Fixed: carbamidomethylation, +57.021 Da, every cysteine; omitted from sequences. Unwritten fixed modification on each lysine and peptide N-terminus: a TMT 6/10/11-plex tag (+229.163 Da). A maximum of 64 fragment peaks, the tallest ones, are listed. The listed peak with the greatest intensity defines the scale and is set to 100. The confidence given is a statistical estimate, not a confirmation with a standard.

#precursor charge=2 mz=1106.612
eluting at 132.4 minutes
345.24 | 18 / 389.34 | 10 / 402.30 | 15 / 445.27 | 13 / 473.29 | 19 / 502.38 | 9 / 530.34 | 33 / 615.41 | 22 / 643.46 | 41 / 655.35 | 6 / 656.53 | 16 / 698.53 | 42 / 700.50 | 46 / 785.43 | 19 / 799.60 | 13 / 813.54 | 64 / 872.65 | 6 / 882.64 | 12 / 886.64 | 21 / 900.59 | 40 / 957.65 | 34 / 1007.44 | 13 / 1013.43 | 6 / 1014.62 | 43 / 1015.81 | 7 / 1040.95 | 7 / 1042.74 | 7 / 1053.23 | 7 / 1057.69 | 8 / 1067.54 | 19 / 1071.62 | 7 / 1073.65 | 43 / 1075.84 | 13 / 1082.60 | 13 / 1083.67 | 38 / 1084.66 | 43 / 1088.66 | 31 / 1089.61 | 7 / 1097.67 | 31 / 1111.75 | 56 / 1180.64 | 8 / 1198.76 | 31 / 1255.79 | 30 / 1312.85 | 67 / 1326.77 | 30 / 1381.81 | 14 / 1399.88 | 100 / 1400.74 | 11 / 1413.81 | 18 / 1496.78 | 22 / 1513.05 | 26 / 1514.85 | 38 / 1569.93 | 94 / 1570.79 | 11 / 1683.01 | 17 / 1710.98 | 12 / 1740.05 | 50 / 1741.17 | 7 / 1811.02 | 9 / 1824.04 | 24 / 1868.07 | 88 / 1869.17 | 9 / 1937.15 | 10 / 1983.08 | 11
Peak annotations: 389.34 -> y(3); 502.38 -> y(4); 698.53 -> y(6); 799.60 -> y(7); 886.64 -> y(8); 957.65 -> y(9); 1111.75 -> y(11); 1198.76 -> y(12); 1255.79 -> y(13); 1312.85 -> y(14); 1399.88 -> y(15); 1513.05 -> y(16); 1569.93 -> y(17); 1683.01 -> y(18); 1740.05 -> y(19); 1811.02 -> y(20); 1868.07 -> y(21); 345.24 -> b(1); 402.30 -> b(2); 473.29 -> b(3); 530.34 -> b(4); 643.46 -> b(5); 700.50 -> b(6); 813.54 -> b(7); 900.59 -> b(8); 1326.77 -> b(14); 1413.81 -> b(15); 1514.85 -> b(16); 1710.98 -> b(18); 1824.04 -> b(19); 1937.15 -> b(20); 1381.81 -> y(15)-H2O; 882.64 -> b(8)-H2O; 1083.67 -> b(11)-H2O; 1496.78 -> b(16)-H2O; 445.27 -> a(3); 615.41 -> a(5); 872.65 -> a(8); 785.43 -> y(17)²⁺ or a(7); 1014.62 -> b(10) or y(10); 1097.67 -> p-H2O²⁺; 1400.74 -> y(15)+i; 1570.79 -> y(17)+i; 1741.17 -> y(19)+i; 1869.17 -> y(21)+i
Best match: DGAGLGLSGGSPGASTPVLLTR (99%)
Modified residues: only the fixed ones
Matched intensity: 83%
Backbone bonds with an ion: 18 of 21
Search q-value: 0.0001
Source protein: FHF complex subunit HOOK-interacting protein 1B (FHIP1B, Q8N612)
Species: Homo sapiens
Neutral mass: 2211.209 Da
Residues the ladder does not order: P12-G13, P17-V18, T21-R22

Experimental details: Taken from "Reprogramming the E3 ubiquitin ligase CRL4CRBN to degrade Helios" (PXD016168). The origin of the sample is Homo sapiens. Digestion was done with trypsin. Acquisition details: instrument Orbitrap Fusion Lumos, fragmentation CID. The fragment scans are low resolution (about ±0.5 m/z).